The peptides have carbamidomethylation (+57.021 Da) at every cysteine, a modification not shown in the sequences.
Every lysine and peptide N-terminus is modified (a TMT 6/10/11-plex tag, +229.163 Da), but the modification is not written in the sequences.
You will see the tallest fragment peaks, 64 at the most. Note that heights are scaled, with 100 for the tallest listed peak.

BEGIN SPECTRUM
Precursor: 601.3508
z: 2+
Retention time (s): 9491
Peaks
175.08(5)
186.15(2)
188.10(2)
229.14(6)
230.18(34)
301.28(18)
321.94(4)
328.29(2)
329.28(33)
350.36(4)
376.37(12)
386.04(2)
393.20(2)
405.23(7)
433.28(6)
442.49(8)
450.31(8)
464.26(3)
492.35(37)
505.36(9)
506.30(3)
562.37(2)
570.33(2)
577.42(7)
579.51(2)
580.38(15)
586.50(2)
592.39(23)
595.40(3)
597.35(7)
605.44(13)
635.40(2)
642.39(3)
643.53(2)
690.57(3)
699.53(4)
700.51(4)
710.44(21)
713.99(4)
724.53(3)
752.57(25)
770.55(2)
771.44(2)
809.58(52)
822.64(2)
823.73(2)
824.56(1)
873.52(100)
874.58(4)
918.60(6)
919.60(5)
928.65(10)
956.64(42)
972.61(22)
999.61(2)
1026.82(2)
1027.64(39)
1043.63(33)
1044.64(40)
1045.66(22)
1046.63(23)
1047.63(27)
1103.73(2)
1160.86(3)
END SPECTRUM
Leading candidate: VYIFGFAR
P(correct): 99%
Elemental formula: C57[13C]4H89N12[15N]O12 | Error: +1.0 ppm | Matched intensity: 61% | Bonds covered: 7 of 7 | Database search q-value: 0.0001 | From protein: T-cell surface glycoprotein CD1b (CD1B, P29016) | Order not fixed by the main ion series: none
Peak annotations: 175.08 (y1); 229.14 (y2-NH3); 301.28 (a1); 329.28 (b1); 393.20 (y3); 433.28 (y4-NH3); 450.31 (y4); 464.26 (a2); 492.35 (b2); 577.42 (a3); 580.38 (y5-NH3); 592.39 (precursor-H2O++); 597.35 (y5); 605.44 (b3); 710.44 (y6); 724.53 (a4); 752.57 (b4); 809.58 (b5); 873.52 (y7); 874.58 (y7 13C); 928.65 (a6); 956.64 (b6); 999.61 (a7); 1027.64 (b7)

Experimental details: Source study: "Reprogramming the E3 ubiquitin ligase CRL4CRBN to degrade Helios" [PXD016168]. Taxon: Homo sapiens. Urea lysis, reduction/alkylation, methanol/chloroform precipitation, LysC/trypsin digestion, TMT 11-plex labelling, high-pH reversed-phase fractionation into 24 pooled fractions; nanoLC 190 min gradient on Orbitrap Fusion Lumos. Recorded for this sample: run type: fraction series; strain: Jurkat; material: cells; health: T-cell acute lymphoblastic leukemia cell line; time: 4 hours; tmt channels: vehicle (DMSO) x3, ALV1 1 µM, ALV2 1 µM; fraction: 10. Proteolysis was carried out with trypsin. Fragmentation by CID; spectra measured on Orbitrap Fusion Lumos. Fragment m/z values are accurate only to about 0.5.